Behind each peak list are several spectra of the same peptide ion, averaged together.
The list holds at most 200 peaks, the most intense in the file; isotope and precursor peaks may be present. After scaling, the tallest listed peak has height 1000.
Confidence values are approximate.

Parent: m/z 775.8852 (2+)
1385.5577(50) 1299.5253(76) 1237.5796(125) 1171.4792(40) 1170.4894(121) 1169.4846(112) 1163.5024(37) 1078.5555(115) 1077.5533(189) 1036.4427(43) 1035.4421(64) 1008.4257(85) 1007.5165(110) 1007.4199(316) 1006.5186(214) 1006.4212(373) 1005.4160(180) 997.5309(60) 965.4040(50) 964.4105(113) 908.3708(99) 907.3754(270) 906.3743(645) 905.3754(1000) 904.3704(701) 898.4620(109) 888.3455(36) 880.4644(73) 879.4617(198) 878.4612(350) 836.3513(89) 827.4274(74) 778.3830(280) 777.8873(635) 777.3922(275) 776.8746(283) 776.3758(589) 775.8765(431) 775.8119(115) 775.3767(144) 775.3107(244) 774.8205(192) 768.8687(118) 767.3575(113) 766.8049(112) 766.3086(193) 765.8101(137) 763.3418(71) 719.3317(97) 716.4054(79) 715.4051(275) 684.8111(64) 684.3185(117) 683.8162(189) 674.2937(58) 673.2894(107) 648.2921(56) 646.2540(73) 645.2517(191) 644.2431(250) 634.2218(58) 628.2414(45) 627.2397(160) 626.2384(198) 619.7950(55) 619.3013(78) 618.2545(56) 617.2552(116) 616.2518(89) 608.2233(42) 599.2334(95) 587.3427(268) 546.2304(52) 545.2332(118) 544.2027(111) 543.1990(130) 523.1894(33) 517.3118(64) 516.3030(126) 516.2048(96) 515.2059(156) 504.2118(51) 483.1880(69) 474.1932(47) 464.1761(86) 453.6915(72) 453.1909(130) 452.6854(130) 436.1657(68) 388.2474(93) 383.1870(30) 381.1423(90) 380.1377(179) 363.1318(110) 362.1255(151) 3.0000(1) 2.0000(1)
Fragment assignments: 388.2474 = y3+, 516.3030 = y4+, 587.3427 = y5+, 715.4051 = y6+, 878.4612 = y7+, 1006.5186 = y8+, 1077.5533 = y9+, 1237.5796 = y10+, 619.3013 = y10++, 683.8162 = y11++, 719.3317 = y12++, 474.1932 = b4+, 545.2332 = b5+, 673.2894 = b6+, 836.3513 = b7+, 964.4105 = b8+, 1035.4421 = b9+, 1163.5024 = b10+, 767.3575 = p-NH3++, 775.8765 = p++, 523.1894 = internal-C[Carbamidomethyl]AQY, 517.3118 = y4+ isotope, 546.2304 = b5+ isotope, 619.7950 = y10++ isotope, 674.2937 = b6+ isotope, 684.3185 = y11++ isotope, 684.8111 = y11++ 2nd isotope, 716.4054 = y6+ isotope, 776.3758 = p++ isotope, 776.8746 = p++ 2nd isotope, 879.4617 = y7+ isotope, 880.4644 = y7+ 2nd isotope, 965.4040 = b8+ isotope, 1007.5165 = y8+ isotope, 1036.4427 = b9+ isotope, 1078.5555 = y9+ isotope
Candidate: LAEC[Carbamidomethyl]AQYQAQLQK
Estimated confidence: 0.99
Bond coverage: 10 of 12 | Residues the ladder does not order: L11-K13

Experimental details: The biological source of the sample is Zea mays. Dissociation method: CID.